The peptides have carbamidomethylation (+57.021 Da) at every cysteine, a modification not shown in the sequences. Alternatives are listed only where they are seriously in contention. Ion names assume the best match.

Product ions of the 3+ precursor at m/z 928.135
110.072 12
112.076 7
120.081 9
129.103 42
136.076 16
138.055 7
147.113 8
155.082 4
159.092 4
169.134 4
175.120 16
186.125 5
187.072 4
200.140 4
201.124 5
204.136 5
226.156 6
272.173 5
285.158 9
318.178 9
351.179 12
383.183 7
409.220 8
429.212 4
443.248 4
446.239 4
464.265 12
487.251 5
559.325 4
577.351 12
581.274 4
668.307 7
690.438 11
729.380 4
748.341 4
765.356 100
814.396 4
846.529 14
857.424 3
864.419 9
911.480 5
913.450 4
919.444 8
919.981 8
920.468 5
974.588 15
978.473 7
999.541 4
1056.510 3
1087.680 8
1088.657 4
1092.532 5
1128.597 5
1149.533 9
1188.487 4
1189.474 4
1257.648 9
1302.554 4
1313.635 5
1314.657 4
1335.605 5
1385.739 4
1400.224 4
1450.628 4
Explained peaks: Imm-H (110.072), Imm-F (120.081), y1 (175.120), a2 (186.125), int GE (187.072), int IS (201.124), int K[Formyl]Q (285.158), b3 (351.179), y7^2+ (383.183), y3 (409.220), b4 (464.265), b5 (577.351), y5 (581.274), y6 (668.307), b6 (690.438), y7-17 (748.341), y7 (765.356), b7 (846.529), y8 (864.419), b8 (974.588), y9 (978.473), b9 (1087.680), y10 (1092.532), y11 (1149.533), y13 (1335.605), y14 (1450.628)
Proposed peptides: {"NVHILLK[Formyl]QISGTDGEGNNVPSGDFSR": "90%"}
Molecular formula: C118H188N36O42 | Calculated monoisotopic mass: 2781.3682 Da | Explained intensity: 57% | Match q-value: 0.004

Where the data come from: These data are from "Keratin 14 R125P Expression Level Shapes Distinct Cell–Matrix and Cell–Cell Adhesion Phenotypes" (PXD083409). In terms of species, the sample is from Homo sapiens. The sample: material: integrin adhesion complexes from keratinocytes; time: 72 h culture; extract: DTBP-crosslinked integrin adhesion complex isolation, in-gel trypsin digestion. Proteolysis was carried out with trypsin. The mass spectrometer was Q Exactive HF.